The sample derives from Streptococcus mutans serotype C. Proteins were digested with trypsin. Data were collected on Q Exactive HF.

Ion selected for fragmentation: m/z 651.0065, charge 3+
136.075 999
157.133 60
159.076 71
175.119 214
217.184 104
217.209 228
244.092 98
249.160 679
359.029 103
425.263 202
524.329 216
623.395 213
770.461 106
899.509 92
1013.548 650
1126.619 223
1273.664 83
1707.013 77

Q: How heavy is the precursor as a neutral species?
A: Mass (neutral) 1949.998 Da, computed as (m/z − 1.00728) × 3.

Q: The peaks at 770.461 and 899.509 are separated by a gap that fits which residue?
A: The distance between the peaks is 129.048, which fits the residue mass of glutamate (E), 129.043.

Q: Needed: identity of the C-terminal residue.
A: R, that is, arginine.

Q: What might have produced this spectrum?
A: YISAENFINEFVVHIR
Certainty: confident

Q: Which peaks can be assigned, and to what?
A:
175.119 → y1
425.263 → y3
524.329 → y4
623.395 → y5
770.461 → y6
899.509 → y7
1013.548 → y8
1126.619 → y9
249.160 → a2
159.076 → SA internal
244.092 → EN internal
136.075 → imm. Y